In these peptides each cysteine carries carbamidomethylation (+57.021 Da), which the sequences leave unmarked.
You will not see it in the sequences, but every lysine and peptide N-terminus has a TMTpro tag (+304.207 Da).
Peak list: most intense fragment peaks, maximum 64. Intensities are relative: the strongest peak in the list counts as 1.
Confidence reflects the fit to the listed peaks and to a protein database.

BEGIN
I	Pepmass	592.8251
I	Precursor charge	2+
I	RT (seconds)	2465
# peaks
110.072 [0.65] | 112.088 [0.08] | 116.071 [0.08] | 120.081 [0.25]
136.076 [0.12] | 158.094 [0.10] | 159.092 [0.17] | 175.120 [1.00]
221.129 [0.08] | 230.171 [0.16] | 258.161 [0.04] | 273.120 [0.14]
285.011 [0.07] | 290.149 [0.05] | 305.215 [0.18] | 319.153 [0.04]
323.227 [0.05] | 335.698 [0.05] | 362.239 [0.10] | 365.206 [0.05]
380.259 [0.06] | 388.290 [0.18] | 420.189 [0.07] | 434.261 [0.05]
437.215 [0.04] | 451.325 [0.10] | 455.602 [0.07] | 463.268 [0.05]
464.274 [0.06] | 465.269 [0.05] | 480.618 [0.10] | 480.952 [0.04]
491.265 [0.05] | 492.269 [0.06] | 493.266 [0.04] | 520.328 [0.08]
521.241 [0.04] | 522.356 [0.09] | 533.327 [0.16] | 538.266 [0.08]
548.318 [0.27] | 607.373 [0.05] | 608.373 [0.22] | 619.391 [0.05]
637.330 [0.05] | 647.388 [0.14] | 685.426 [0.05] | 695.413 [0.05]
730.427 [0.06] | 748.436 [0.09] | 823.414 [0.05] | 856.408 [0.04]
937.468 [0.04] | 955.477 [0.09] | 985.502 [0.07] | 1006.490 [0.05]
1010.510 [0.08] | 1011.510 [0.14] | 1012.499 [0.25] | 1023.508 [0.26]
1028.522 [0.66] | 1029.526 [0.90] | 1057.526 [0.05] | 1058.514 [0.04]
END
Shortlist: {"GWVTFDR": 0.99}
Modifications: only the fixed ones
Formula: C49[13C]7H82N12[15N]2O14
Theoretical neutral mass: 1183.6310 Da
Intensity explained: 36%
Bond coverage: 6 of 6
Species: Mus musculus
Measured neutral mass: 1183.636 Da
Peak identities: imm. R-NH3 at 112.088, imm. F at 120.081, y1-NH3 at 158.094, imm. W at 159.092, y1 at 175.120, y2-NH3 at 273.120, y2 at 290.149, whole tag at 305.215, b1 at 362.239, y3-NH3 at 420.189, y3 at 437.215, a2 at 520.328, y4-NH3 at 521.241, y4 at 538.266, b2 at 548.318, a3 at 619.391, y5 at 637.330, b3 at 647.388, b4-H2O at 730.427, b4 at 748.436, y6 at 823.414

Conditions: Taxonomy: Mus musculus. Conditions of this sample: material: medial prefrontal cortex. The sample was digested using trypsin. Instrument: Orbitrap Fusion Lumos.